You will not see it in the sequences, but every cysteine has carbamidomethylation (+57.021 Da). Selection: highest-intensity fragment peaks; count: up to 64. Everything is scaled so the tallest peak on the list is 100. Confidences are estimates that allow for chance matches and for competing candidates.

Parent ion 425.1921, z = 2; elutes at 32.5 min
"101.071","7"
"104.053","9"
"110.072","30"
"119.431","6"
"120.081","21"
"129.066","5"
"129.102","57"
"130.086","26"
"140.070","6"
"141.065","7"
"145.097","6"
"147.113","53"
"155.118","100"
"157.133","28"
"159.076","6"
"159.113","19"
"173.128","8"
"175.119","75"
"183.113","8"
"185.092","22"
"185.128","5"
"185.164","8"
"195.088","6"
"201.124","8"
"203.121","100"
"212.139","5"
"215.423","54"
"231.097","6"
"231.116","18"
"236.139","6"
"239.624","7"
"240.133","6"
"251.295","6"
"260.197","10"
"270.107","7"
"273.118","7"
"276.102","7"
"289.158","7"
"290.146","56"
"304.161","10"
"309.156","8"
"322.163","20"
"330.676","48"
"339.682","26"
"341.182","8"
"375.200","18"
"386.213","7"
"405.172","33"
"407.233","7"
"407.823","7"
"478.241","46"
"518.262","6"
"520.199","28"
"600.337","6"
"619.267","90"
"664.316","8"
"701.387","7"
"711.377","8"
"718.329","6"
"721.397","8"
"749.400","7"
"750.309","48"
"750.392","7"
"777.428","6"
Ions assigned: y1 +R at 175.119, y2 +N[Deamidated] at 290.146, y3 +D at 405.172, y4 +D at 520.199, y5 +V at 619.267, y6 +M at 750.309, b2 +VM at 231.116, y2-17 at 273.118, a2 at 203.121, Imm-M at 104.053
Candidate peptides:
1. VMVDDN[Deamidated]R | 99%
Molecular formula: C33H56N10O14S | Theoretical neutral mass: 848.3698 Da | Explained intensity: 36% | Bond coverage: 6 of 6

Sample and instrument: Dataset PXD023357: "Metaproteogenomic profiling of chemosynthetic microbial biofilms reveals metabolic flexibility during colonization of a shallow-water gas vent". Recorded for this sample: organism: microbial mat metagenome (Epsilon- and Gammaproteobacteria); material: filamentous microbial biofilm; setting: shallow-water marine gas vent, about 3 m depth; extract: total protein, Laemmli buffer and urea, in-gel trypsin digest; method: label-free nanoLC-MS/MS, C18, Q Exactive HF, data-dependent acquisition. Protease used: trypsin.